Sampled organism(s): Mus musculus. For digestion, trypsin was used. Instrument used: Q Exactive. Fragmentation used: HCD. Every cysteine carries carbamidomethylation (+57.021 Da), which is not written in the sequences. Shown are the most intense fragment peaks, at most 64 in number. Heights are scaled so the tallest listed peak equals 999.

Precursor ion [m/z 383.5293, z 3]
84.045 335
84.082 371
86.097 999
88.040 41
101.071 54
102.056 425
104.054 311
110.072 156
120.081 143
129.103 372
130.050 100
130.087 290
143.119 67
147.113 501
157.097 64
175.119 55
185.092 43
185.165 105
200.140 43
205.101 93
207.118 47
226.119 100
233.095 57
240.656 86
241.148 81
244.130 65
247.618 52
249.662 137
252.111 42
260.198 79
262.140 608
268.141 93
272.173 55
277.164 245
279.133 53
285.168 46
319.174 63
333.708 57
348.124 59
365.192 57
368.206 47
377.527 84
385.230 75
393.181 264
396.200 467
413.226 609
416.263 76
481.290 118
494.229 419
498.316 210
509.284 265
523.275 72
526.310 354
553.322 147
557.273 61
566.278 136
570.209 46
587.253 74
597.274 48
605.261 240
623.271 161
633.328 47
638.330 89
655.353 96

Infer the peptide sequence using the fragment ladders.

Converting the precursor at m/z 383.5293 (3+) to neutral mass gives 1147.566 Da.

For the y series, read from the C-terminus and start from water plus a proton (19.018):
y1 147.113: +128.095 = K
y2 262.140: +115.027 = D
y3 393.181: +131.041 = M
y4 494.229: +101.048 = T
y5 623.271: +129.042 = E
Last y -> MH+ (whole peptide): 525.30 = an unassigned stretch

b series, reading in from the N-terminus, initial value a proton (1.007):
b2 285.168: +284.161 = tentatively Q + R, order unknown
b(n) 413.226: +128.058 = tentatively Q, or A + G, order unknown
b(n) 526.310: +113.084 = L/I
b(n) 655.353: +129.043 = E

The steps fix [284.161][128.058]LETMDK, where a mass stands for residues that they leave open. Mass does not tell L from I, so L stands for either.

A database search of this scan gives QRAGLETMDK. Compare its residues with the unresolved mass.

Gap 284.161 -> QR (284.160)
Gap 128.058 -> AG (128.059)
The whole peptide comes to 1147.566 Da, against 1147.566 measured.

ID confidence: 99%
Peak assignments: Imm-E-18 (84.05), Imm-K-17 (84.08), Imm-L/I (86.10), Imm-D (88.04), a1 (101.07), Imm-E (102.06), Imm-M (104.05), y1-18 (129.10), y1-17 (130.09), y1 (147.11), TM-28 internal (205.10), b4^2+ (207.12), TM internal (233.10), y2-18 (244.13), y4^2+ (247.62), y2 (262.14), b2-17 (268.14), b2 (285.17), b6-18^2+ (319.17), TMD internal (348.12), precursor-18^3+ (377.53), a4 (385.23), y3 (393.18), b4-17 (396.20), b4 (413.23), y4 (494.23), a5 (498.32), b5-17 (509.28), b5 (526.31), y5-18 (605.26), y5 (623.27), b6-17 (638.33), b6 (655.35)